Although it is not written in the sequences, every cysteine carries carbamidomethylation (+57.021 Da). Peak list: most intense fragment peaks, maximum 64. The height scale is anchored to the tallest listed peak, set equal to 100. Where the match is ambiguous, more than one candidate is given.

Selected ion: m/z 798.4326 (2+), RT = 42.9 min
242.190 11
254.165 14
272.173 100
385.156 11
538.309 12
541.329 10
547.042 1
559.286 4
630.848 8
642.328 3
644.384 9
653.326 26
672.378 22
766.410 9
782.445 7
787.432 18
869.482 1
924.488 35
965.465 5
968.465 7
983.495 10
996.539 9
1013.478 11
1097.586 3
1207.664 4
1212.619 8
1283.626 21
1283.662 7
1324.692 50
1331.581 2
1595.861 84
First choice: AKIDMIHSSILDPR (confidence 90%)
Monoisotopic mass: 1594.8501 Da
Matched intensity: 68%
Bond coverage: 6 of 13
Peak assignments: y2 at 272.173 | p at 1595.861 | b12 at 1324.692 | y8 at 924.488 | b6 at 672.378 | y11 at 1283.626 | y7 at 787.432 | b9 at 983.495 | a6 at 644.384 | b5 at 559.286 | y11++ at 642.328

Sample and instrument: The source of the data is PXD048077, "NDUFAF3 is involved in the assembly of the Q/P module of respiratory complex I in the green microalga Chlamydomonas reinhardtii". Taxonomy: Chlamydomonas reinhardtii. The sample: material: purified mitochondria; extract: immunoprecipitation eluate. Protein cleavage by trypsin. The instrument used was Q Exactive.